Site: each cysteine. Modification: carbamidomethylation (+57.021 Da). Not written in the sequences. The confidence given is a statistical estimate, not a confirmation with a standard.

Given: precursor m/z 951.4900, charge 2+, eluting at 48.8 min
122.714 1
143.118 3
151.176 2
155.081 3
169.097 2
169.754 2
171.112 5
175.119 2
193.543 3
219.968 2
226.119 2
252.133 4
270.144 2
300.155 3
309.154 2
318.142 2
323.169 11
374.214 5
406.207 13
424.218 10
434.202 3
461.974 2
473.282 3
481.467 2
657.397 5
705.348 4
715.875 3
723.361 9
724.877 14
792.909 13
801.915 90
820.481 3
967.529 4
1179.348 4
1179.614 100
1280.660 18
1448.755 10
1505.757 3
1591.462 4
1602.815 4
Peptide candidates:
* GLEPGPATPDFYALVAQR | 0.99
PTMs: none
Monoisotopic mass: 1900.9683 Da
Precursor error: -1.5 ppm
Backbone bonds with an ion: 11 of 17
Taxon: Homo sapiens
Measured neutral mass: 1900.965 Da
Fragment assignments:
122.714 1 none
143.118 3 a(2)
151.176 2 none
155.081 3 int PG
169.097 2 int PA
169.754 2 none
171.112 5 b(2)
175.119 2 y(1)
193.543 3 none
219.968 2 none
226.119 2 int GPA
252.133 4 int PGP
270.144 2 int PAT
300.155 3 b(3)
309.154 2 none
318.142 2 none
323.169 11 int PGPA
374.214 5 y(3)
406.207 13 none
424.218 10 int PGPAT
434.202 3 none
461.974 2 none
473.282 3 y(4)
481.467 2 none
657.397 5 y(6)
705.348 4 b(8)-H2O
715.875 3 y(13)-H2O++
723.361 9 b(8)
724.877 14 y(13)++
792.909 13 y(15)-H2O++
801.915 90 y(15)++
820.481 3 none
967.529 4 y(8)
1179.348 4 none
1179.614 100 y(10)
1280.660 18 y(11)
1448.755 10 y(13)
1505.757 3 y(14)
1591.462 4 none
1602.815 4 y(15)

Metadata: Sampled organism(s): Homo sapiens. The fragmentation method was HCD.